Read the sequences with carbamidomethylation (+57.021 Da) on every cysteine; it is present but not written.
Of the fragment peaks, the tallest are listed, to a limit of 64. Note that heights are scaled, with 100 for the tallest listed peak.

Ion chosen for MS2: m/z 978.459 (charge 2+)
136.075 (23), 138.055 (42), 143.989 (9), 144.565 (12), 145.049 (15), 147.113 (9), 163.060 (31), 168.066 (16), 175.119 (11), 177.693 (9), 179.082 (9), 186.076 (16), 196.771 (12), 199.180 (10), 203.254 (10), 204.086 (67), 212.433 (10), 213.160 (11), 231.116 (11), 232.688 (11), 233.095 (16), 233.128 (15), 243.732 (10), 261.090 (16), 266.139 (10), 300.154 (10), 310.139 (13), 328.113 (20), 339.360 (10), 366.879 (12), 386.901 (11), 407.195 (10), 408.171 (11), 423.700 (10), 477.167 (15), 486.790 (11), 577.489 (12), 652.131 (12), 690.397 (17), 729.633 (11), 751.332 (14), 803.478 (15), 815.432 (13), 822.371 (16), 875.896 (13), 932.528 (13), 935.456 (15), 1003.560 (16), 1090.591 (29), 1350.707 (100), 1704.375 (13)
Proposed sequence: MEDTEPYSAELLSAMIR (prob. 0.99)
Modifications: none; Calculated mass: 1954.9016 Da; Share of listed intensity explained: 32%; Bonds covered: 9 of 16; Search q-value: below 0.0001; From protein: Guanine nucleotide-binding protein G(o) subunit alpha (LOC127353458, A0A8P4KF27); Order taken from the database: M1-E2, D3-T4, P6-Y7, L12-I16
Ion assignments:
136.075,imm. Y
175.119,y(1)
233.095,a(2)
261.090,b(2)
477.167,b(4)
690.397,y(6)
803.478,y(7)
932.528,y(8)
1003.560,y(9)
1090.591,y(10)
1350.707,y(12)

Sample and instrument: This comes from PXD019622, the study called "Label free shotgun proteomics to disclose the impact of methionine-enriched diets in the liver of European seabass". Sample species: Dicentrarchus labrax. Sample details: material: liver; time: 85 days of feeding. Peptides were produced with trypsin as the protease. Instrument used: Q Exactive.